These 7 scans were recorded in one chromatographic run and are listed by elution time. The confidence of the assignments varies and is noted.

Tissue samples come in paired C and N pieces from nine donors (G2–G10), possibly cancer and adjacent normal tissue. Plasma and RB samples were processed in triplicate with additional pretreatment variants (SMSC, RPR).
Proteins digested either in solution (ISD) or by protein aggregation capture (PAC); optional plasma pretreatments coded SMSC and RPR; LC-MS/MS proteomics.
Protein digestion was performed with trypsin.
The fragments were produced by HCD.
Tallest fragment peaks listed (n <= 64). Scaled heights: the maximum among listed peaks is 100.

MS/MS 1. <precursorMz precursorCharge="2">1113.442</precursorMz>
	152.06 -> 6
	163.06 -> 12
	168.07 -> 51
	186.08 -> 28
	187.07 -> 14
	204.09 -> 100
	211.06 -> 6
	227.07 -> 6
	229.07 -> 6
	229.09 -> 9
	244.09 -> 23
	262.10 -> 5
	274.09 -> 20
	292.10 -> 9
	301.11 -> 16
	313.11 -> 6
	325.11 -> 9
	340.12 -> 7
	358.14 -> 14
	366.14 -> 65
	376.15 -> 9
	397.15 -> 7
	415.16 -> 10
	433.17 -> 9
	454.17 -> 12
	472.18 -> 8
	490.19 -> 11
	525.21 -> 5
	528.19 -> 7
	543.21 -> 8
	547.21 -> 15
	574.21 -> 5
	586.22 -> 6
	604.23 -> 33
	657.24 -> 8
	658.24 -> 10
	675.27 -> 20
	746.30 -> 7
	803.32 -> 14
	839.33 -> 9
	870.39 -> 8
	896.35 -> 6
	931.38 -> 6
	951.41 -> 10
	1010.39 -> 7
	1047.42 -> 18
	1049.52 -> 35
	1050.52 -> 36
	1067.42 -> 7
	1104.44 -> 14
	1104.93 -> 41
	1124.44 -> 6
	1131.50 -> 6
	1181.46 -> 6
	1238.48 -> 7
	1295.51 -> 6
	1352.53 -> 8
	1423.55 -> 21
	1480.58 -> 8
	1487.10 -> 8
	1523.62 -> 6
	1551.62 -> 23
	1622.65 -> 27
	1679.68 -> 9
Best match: TDNAGDQHGGGGGGGGGAGAAGGGGGGEN (prob. 99%)
Intensity explained: 50%
Assigned peaks: 262.10 y2 +EN; 376.15 y4 +GG; 433.17 y5 +G; 490.19 y6 +G; 547.21 y7 +G; 604.23 y8 +G; 675.27 y9 +A; 746.30 y10 +A; 803.32 y11 +G; 931.38 y13 +GA; 574.21 b6; 839.33 b8 +QH; 896.35 b9 +G; 1010.39 b11 +GG; 1067.42 b12 +G; 1124.44 b13 +G; 1181.46 b14 +G; 1238.48 b15 +G; 1295.51 b16 +G; 1352.53 b17 +G; 1423.55 b18 +A; 1480.58 b19 +G; 1551.62 b20 +A; 1622.65 b21 +A; 1679.68 b22 +G; 1047.42 b28^2; 244.09 y2-H2O; 301.11 y3-H2O; 358.14 y4-H2O; 415.16 y5-H2O; 472.18 y6-H2O; 586.22 y8-H2O; 658.24 y9-NH3; 313.11 b3-H2O; 1523.62 a20; 1104.44 precursor-H2O^2; 1104.93 precursor-NH3^2; 187.07 int. GE; 229.09 int. GGGG

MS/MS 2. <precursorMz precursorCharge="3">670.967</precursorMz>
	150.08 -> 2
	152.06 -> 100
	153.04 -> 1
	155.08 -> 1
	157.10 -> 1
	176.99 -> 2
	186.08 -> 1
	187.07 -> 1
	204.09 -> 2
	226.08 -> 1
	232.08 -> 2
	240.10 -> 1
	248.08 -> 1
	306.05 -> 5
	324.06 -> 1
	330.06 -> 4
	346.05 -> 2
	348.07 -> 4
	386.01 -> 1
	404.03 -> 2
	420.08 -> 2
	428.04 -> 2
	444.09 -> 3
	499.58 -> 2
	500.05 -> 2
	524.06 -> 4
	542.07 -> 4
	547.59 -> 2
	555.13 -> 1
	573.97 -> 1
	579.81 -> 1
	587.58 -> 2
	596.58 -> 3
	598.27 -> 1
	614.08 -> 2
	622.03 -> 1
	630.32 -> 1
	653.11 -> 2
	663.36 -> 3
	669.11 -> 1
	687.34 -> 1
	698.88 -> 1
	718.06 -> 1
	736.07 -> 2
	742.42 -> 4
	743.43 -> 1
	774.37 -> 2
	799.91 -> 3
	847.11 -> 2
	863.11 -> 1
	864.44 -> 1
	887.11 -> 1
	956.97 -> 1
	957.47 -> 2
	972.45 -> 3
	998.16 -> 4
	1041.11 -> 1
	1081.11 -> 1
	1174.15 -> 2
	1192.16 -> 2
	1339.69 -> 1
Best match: AEPGGGGGGGGGGPGGSASGPGGTGGGK (prob. 60%); alternatively anything else (prob. 40%)
Assigned peaks: 630.32 y8; 687.34 y9 +G; 774.37 y10 +S; 972.45 y13-NH3

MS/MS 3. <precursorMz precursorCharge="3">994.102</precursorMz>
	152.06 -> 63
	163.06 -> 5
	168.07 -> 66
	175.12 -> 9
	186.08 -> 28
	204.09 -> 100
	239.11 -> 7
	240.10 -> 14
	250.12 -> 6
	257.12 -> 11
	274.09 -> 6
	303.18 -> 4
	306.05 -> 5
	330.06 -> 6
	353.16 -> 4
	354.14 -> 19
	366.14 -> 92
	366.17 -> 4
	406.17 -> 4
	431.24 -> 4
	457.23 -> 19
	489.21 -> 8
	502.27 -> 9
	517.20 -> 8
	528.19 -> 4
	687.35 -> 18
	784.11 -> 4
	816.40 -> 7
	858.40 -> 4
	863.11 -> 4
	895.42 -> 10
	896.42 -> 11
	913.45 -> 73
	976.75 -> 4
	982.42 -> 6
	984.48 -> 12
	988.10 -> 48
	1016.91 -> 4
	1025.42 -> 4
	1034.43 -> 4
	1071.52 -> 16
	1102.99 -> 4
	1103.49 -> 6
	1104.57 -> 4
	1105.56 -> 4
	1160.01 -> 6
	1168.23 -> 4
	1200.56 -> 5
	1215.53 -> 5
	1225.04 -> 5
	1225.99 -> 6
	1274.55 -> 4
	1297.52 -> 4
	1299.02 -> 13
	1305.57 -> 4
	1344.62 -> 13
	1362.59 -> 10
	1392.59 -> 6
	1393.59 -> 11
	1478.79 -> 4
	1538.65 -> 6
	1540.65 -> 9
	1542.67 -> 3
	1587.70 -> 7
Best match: QQNYQNSESGEKNEGSESAPEGQAQQR (prob. 99%)
Intensity explained: 43%
Assigned peaks: 175.12 y1 +R; 303.18 y2 +Q; 431.24 y3 +Q; 502.27 y4 +A; 687.35 y6 +GQ; 816.40 y7 +E; 913.45 y8 +P; 457.23 y8^2; 984.48 y9 +A; 1071.52 y10 +S; 1200.56 y11 +E; 1344.62 y13 +GS; 1587.70 y15 +NE; 858.40 y16^2 +K; 1102.99 y21^2; 1160.01 y22^2 +N; 1305.57 y24^2 +YQ; 1362.59 y25^2 +N; 257.12 b2 +QQ; 1393.59 b12; 1034.43 b19^2; 896.42 y8-NH3; 1215.53 y23-NH3^2; 239.11 b2-H2O; 240.10 b2-NH3; 353.16 b3-H2O; 354.14 b3-NH3; 517.20 b4-NH3; 1025.42 b19-H2O^2; 988.10 precursor-H2O^3; 406.17 int. QNY; 1103.49 y21^2 M+1

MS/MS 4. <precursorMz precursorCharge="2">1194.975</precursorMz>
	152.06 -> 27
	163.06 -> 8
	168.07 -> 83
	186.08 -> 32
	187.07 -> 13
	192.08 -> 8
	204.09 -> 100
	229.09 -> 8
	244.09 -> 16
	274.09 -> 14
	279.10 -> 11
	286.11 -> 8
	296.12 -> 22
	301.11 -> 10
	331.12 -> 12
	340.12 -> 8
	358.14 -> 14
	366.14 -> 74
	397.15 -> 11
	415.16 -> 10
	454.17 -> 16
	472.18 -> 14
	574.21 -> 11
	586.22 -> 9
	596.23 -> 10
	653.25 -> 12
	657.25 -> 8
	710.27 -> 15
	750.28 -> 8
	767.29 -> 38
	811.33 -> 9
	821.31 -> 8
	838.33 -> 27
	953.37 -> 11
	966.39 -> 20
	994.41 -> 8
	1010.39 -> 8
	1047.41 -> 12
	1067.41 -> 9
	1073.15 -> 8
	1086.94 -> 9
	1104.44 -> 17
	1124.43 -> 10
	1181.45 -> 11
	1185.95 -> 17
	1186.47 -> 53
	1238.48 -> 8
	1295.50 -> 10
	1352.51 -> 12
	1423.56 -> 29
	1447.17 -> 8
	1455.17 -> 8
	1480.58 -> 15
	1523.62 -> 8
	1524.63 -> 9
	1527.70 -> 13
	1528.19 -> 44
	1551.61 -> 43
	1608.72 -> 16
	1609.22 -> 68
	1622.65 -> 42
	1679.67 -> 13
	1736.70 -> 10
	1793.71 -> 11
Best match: TDNAGDQHGGGGGGGGGAGAAGGGGGGENY (prob. 99%)
Intensity explained: 51%
Assigned peaks: 296.12 y2 +NY; 596.23 y6; 653.25 y7 +G; 710.27 y8 +G; 767.29 y9 +G; 838.33 y10 +A; 966.39 y12 +GA; 994.41 y26^2; 1086.94 y28^2 +NA; 331.12 b3 +TDN; 574.21 b6 +AGD; 953.37 b10; 1010.39 b11 +G; 1067.41 b12 +G; 1124.43 b13 +G; 1181.45 b14 +G; 1238.48 b15 +G; 1295.50 b16 +G; 1352.51 b17 +G; 1423.56 b18 +A; 1480.58 b19 +G; 1551.61 b20 +A; 1622.65 b21 +A; 1679.67 b22 +G; 1736.70 b23 +G; 1793.71 b24 +G; 1047.41 b28^2; 1104.44 b29^2 +N; 279.10 y2-NH3; 750.28 y9-NH3; 821.31 b8-H2O; 1523.62 a20; 1185.95 precursor-H2O^2; 1186.47 precursor-NH3^2; 187.07 int. GE; 229.09 int. GGGG; 244.09 int. DQ; 301.11 int. DNA; 358.14 int. DNAG; 1524.63 a20 M+1

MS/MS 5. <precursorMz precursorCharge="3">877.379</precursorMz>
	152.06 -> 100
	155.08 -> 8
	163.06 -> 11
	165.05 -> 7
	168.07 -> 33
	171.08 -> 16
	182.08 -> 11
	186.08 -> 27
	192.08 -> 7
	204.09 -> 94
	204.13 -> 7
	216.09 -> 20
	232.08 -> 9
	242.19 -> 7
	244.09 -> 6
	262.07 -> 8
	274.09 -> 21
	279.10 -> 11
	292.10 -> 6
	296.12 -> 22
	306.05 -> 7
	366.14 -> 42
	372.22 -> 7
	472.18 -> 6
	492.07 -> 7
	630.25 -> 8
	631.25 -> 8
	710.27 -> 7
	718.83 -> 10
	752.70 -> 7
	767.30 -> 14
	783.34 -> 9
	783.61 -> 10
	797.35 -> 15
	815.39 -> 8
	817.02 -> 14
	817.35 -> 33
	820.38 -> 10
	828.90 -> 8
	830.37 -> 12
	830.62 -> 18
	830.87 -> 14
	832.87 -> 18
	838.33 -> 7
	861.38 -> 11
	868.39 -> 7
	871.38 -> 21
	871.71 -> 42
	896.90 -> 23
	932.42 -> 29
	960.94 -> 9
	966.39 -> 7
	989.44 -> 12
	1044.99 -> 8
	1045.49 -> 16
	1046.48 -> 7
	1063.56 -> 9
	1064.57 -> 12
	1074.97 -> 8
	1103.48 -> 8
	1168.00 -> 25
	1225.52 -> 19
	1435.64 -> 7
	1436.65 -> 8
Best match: LKTDNAGDQHGGGGGGGGGAGAAGGGGGGENY (prob. 90%)
Intensity explained: 31%
Assigned peaks: 182.08 y1 +Y; 296.12 y2 +N; 710.27 y8; 767.30 y9 +G; 838.33 y10 +A; 966.39 y12 +GA; 242.19 b2 +LK; 815.39 b8; 797.35 b19^2; 832.87 b20^2 +A; 861.38 b21^2 +G; 896.90 b22^2 +A; 932.42 b23^2 +A; 989.44 b25^2 +GG; 1074.97 b28^2 +GGG; 1103.48 b29^2 +G; 1168.00 b30^2 +E; 279.10 y2-NH3; 871.38 precursor-H2O^3; 871.71 precursor-NH3^3; 244.09 int. AGD

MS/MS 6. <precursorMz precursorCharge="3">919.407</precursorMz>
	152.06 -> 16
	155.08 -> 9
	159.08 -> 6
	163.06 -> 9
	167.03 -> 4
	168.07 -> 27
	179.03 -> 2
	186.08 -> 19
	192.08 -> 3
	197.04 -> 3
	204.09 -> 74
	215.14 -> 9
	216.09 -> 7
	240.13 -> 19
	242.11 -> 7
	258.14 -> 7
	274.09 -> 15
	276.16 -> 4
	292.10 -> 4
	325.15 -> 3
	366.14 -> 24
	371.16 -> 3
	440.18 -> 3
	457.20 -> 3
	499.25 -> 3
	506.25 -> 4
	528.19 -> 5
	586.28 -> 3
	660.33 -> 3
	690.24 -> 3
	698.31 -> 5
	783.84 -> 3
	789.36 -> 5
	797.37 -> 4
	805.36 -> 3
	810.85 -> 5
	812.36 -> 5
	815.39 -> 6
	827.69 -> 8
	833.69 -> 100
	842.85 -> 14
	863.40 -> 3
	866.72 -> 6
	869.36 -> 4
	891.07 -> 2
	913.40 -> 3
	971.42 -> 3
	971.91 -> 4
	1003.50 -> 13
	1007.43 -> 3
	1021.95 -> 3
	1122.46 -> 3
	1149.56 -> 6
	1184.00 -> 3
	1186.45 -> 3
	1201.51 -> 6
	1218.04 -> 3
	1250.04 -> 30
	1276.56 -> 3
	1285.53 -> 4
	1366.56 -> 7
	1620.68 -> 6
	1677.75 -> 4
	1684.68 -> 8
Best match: ASVPGSTNTGTVPGSEKDSDSM(ox)ETEEK (prob. 90%)
Intensity explained: 45%
Assigned peaks: 276.16 y2 +EK; 506.25 y4 +TE; 869.36 y7 +SM(ox)E; 1186.45 y10 +DSD; 1684.68 y15; 842.85 y15^2; 971.42 y18^2 +GTV; 1201.51 y23^2; 1250.04 y24^2 +P; 833.69 y24^3; 866.72 y25^3 +V; 159.08 b2 +AS; 258.14 b3 +V; 499.25 b6 +PGS; 815.39 b9 +TNT; 805.36 y7-CH4SO; 1620.68 y15-CH4SO; 810.85 y15-CH4SO^2; 1218.04 y24-CH4SO^2; 240.13 b3-H2O; 797.37 b9-H2O; 913.40 precursor-H2O^3; 242.11 int. PGS; 371.16 int. PGSE; 457.20 int. PGSTN; 971.91 y18^2 M+1

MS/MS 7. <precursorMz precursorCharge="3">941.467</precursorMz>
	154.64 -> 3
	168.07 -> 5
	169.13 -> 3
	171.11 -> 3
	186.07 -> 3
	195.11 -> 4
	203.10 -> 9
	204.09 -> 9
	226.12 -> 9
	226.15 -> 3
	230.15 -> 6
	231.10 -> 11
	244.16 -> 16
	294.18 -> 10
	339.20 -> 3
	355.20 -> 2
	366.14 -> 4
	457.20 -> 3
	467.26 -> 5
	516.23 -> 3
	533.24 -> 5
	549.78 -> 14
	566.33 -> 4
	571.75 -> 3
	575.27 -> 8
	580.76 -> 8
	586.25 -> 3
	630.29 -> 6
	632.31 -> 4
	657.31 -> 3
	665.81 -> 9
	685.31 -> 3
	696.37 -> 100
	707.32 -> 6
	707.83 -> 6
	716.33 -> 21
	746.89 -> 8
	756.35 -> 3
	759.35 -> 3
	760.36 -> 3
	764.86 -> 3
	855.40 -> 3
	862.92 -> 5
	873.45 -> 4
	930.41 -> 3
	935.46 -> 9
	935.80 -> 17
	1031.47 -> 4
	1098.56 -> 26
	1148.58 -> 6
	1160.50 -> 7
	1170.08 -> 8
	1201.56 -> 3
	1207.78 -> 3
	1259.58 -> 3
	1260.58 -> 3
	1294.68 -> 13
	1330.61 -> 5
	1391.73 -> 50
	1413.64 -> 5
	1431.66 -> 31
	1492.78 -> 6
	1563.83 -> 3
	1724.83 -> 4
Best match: TETKDPSSGQEVATPPVPQLQVC(cam)EPK (prob. 99%)
Intensity explained: 89%
Assigned peaks: 244.16 y2 +PK; 533.24 y4 +C(cam)E; 632.31 y5 +V; 760.36 y6 +Q; 873.45 y7 +L; 1098.56 y9 +PQ; 549.78 y9^2; 1294.68 y11 +PV; 1391.73 y12 +P; 696.37 y12^2; 1492.78 y13 +T; 746.89 y13^2; 231.10 b2 +TE; 575.27 b5 +TKD; 759.35 b7 +PS; 1031.47 b10 +SGQ; 516.23 b10^2; 1160.50 b11 +E; 580.76 b11^2; 1259.58 b12 +V; 630.29 b12^2; 1330.61 b13 +A; 665.81 b13^2; 1431.66 b14 +T; 716.33 b14^2; 764.86 b15^2 +P; 1724.83 b17 +PV; 862.92 b17^2; 226.15 y2-H2O; 355.20 y3-H2O; 571.75 b11-H2O^2; 1413.64 b14-H2O; 707.32 b14-H2O^2; 756.35 b15-NH3^2; 203.10 a2; 935.46 precursor-H2O^3; 935.80 precursor-NH3^3; 171.11 int. VA; 195.11 int. PP; 226.12 int. PQ; 230.15 int. TK; 294.18 int. PPV; 339.20 int. PQL; 457.20 int. PSSGQ; 467.26 int. PQLQ; 566.33 int. PQLQV; 586.25 int. PSSGQE; 707.83 b14-H2O^2 M+1; 1260.58 b12 M+1